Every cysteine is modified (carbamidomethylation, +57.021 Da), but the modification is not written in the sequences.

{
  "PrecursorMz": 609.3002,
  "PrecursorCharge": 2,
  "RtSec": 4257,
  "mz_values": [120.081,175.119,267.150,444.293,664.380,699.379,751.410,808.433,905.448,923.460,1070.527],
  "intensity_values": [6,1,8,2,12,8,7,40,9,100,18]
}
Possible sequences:
1. FFDGSGYAVVR - 0.99
Modified residues: none; Elemental formula: C57H80N14O16; Peptide ends: one end was not made by the enzyme
Peak assignments:
| m/z | ion |
|---|---|
| 175.119 | y1+ |
| 444.293 | y4+ |
| 664.380 | y6+ |
| 751.410 | y7+ |
| 808.433 | y8+ |
| 923.460 | y9+ |
| 1070.527 | y10+ |
| 905.448 | y9-H2O+ |
| 267.150 | a2+ |
| 120.081 | immonium F |

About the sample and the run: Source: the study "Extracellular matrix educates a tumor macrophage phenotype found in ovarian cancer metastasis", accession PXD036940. Origin (species): Homo sapiens. Proteolysis was carried out with trypsin. Instrument = Q Exactive.